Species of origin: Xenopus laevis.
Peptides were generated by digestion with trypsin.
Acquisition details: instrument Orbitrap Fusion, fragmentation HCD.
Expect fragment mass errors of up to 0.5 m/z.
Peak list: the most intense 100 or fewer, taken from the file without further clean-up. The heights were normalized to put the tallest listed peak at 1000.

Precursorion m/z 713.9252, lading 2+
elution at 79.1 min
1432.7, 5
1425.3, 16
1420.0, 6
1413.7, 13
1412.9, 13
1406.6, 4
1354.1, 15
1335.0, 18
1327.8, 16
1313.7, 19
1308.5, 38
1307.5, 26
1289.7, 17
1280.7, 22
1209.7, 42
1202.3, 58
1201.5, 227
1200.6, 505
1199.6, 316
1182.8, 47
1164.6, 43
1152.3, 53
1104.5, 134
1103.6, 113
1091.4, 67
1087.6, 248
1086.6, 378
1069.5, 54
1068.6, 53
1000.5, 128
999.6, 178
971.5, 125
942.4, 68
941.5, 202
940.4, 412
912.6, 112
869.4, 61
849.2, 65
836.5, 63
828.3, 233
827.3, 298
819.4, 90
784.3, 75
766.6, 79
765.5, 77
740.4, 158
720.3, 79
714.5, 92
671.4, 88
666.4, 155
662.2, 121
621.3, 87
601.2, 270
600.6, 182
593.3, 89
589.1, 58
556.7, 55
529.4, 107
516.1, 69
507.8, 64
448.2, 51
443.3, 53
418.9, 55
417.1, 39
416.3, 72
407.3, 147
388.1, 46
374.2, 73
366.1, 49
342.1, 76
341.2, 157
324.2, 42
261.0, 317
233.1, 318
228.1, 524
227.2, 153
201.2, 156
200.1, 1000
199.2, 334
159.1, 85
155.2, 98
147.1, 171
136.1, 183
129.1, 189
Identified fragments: 129.1 [y1-18], 147.1 [y1], 200.1 [a2], 228.1 [b2], 324.2 [b3-17], 341.2 [b3], 416.3 [y4], 529.4 [y5], 600.6 [y11^2], 662.2 [b6], 666.4 [y6], 765.5 [y7], 912.6 [y8], 999.6 [y9], 1000.5 [y9 isotope], 1069.5 [y10-17], 1086.6 [y10], 1087.6 [y10 isotope], 1182.8 [y11-17], 1199.6 [y11], 1280.7 [b12]
Match: NILSSFVHLGVLK (0.99)
Molecular formula: C67H111N17O17
Monoisotopic mass: 1425.8344 Da
Precursor mass error: +1.0 ppm
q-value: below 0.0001
Measured neutral mass: 1425.836 Da
Residues whose order the peaks leave open: N1-I2, G10-L12